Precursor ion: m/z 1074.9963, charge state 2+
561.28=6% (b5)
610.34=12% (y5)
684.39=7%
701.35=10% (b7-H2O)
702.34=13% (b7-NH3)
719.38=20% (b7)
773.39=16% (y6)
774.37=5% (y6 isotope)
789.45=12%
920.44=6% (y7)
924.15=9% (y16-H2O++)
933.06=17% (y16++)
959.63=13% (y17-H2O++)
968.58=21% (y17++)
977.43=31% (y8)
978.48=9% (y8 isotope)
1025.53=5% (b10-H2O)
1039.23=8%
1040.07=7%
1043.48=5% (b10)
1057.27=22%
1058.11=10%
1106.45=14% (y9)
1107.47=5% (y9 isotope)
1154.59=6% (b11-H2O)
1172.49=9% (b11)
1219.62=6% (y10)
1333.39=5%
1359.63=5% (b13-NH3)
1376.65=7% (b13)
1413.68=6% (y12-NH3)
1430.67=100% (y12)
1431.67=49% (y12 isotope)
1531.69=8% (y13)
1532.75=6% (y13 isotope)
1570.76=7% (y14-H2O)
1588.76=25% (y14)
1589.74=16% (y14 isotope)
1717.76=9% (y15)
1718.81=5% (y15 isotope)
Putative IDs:
1. NVAFEGTPNLEGFYDFNSK (very high, 99%)
Chemical formula: C98H137N23O32
Mass error: -0.9 ppm
Intensity explained: 87%
Bonds covered: 12 of 18
Precursor neutral mass: 2147.978 Da
Order taken from the database: N1-V2, P8-N9, D15-K19

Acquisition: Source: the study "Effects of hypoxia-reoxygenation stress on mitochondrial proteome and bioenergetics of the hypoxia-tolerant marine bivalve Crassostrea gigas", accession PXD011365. Sample origin: Magallana gigas. Conditions of this sample: material: gill mitochondria; extract: phosphoprotein-enriched mitochondrial proteins. Enzyme used for proteolysis: trypsin. Fragment masses are of low resolution, good to about 0.5 m/z.